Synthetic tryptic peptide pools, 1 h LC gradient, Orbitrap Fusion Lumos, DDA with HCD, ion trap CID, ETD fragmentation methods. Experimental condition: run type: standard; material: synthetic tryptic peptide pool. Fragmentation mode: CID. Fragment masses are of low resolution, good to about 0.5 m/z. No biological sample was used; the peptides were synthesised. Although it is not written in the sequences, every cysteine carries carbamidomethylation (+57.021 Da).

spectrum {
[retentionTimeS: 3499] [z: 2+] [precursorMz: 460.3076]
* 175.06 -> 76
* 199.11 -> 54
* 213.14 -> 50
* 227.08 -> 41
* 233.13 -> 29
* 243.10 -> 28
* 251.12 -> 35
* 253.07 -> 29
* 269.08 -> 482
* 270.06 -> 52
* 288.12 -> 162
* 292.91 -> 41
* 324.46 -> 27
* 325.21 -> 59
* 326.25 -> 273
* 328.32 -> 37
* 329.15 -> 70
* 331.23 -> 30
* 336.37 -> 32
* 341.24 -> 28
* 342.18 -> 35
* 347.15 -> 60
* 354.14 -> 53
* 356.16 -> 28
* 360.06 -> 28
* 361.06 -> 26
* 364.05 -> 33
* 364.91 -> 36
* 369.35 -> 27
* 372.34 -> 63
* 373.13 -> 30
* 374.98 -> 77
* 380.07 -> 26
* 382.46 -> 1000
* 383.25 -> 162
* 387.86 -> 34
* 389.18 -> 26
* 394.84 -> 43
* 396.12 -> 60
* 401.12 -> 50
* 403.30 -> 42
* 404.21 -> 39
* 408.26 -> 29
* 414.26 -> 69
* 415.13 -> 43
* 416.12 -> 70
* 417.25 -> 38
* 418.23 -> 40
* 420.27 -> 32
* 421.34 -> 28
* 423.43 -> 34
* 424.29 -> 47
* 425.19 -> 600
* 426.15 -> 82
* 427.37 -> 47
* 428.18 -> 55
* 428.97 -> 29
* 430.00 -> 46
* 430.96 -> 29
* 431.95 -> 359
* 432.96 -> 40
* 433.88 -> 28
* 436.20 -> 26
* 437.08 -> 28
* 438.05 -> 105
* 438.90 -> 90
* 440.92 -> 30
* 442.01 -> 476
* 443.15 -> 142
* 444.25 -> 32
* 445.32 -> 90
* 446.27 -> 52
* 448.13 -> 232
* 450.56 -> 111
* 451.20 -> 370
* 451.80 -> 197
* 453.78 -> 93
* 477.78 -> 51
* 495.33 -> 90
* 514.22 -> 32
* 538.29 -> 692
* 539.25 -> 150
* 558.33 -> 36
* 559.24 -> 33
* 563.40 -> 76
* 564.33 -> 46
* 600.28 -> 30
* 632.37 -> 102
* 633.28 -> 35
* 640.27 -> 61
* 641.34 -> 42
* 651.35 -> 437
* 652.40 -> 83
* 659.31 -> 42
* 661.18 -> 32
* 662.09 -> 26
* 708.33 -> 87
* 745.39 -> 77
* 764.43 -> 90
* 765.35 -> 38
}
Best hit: (ac)-LLLLHLR
Match probability: 50%
Alternatives: (ac)-LLIIHLR - 40%
Ion assignments for the leading candidate: 538.29 (y4), 425.19 (y3), 269.08 (b2), 651.35 (y5), 451.20 (parent-H2O++), 326.25 (y5++), 288.12 (y2), 539.25 (y4 13C), 632.37 (b5), 764.43 (y6), 495.33 (b4), 652.40 (y5 13C), 426.15 (y3 13C), 745.39 (b6), 175.06 (y1), 765.35 (y6 13C), 633.28 (b5 13C), 251.12 (b2-H2O)